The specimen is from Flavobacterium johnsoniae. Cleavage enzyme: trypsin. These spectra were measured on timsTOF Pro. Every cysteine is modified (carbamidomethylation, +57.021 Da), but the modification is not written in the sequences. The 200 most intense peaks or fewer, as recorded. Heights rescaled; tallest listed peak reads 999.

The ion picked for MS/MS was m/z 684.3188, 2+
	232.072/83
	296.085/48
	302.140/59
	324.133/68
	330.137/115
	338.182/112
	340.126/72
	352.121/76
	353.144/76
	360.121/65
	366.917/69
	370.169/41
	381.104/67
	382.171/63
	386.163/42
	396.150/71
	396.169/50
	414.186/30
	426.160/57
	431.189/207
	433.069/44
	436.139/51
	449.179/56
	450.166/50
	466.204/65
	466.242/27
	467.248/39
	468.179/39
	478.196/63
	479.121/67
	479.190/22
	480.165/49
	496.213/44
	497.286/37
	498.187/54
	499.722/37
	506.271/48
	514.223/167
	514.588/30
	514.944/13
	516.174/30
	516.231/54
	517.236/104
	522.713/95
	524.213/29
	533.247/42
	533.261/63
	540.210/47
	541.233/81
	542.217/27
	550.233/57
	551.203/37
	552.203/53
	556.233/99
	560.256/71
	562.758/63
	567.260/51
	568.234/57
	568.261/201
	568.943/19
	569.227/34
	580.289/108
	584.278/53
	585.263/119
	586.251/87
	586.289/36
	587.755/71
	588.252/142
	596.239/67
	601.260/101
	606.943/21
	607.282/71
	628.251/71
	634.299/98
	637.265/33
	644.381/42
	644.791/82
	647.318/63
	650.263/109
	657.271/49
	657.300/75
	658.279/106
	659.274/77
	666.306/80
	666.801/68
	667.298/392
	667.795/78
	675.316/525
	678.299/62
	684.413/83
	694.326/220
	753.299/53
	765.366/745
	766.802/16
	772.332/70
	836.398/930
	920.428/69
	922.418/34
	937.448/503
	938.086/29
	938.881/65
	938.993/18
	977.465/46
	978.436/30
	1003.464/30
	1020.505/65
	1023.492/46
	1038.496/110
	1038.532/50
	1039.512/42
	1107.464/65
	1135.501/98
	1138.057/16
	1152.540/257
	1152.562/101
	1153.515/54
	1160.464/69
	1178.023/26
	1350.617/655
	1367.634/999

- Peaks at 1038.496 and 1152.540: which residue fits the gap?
  The separation is 114.044, consistent with asparagine (N) at residue mass 114.043.

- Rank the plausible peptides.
  TNNTTAANNQYR, near certain

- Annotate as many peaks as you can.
  338.18 = y2 +YR, 466.24 = y3 +Q, 580.29 = y4 +N, 694.33 = y5 +N, 765.37 = y6 +A, 836.40 = y7 +A, 937.45 = y8 +T, 1038.50 = y9 +T, 1152.54 = y10 +N, 330.14 = b3 +TNN, 431.19 = b4 +T, 920.43 = y8-NH3, 1135.50 = y10-NH3, 568.26 = y10-NH3^2+, 514.22 = b5-H2O, 585.26 = b6-H2O, 586.25 = b6-NH3, 675.32 = precursor-H2O^2+, 1367.63 = precursor

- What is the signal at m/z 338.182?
  m/z 338.182 = y2; the last 2 residues (YR), charge 1+.